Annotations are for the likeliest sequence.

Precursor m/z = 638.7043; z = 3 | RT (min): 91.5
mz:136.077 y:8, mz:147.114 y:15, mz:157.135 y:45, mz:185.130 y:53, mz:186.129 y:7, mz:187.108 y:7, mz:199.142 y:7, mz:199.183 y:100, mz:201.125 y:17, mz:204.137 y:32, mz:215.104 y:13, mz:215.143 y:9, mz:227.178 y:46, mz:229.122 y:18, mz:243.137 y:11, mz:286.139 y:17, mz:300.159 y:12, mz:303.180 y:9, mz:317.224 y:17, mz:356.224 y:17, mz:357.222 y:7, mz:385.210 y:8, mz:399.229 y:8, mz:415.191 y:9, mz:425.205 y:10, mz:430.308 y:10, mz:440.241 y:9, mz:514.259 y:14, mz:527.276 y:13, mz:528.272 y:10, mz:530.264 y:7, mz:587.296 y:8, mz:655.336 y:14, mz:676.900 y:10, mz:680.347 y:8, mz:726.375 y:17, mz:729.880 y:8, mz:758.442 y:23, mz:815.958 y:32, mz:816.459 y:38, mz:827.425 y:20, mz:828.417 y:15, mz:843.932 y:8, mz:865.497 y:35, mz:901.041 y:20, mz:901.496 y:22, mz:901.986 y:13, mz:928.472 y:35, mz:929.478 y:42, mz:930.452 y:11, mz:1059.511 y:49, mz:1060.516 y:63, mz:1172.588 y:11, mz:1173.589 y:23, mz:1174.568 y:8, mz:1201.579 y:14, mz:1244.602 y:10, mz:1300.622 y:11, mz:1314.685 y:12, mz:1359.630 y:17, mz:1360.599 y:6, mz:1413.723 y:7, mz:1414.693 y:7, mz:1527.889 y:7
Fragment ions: y1 at 147.114; y2 at 204.137; y3 at 317.224; y4 at 430.308; y12++ at 676.900; y13++ at 758.442; y14++ at 815.958; y15++ at 865.497; b2 at 185.130; b4 at 399.229; y2-NH3 at 187.108; a2 at 157.135; Y immonium at 136.077; y14++ 13C at 816.459
Candidate peptides:
* LAVDYENVRPDIVLLGK [99%]
Modifications: none; Molecular formula: C87H144N22O26; Calculated monoisotopic mass: 1913.0622 Da; Explained intensity: 28%; Backbone bonds with an ion: 8 of 16; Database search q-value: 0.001; Precursor neutral mass: 1913.091 Da; Order not shown by the fragments: L1-A2, E6-V13

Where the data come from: The sample under study is from Homo sapiens. The sample: strain: HK-2; material: cells. Digestion was done with trypsin. Instrument: Q Exactive, HCD.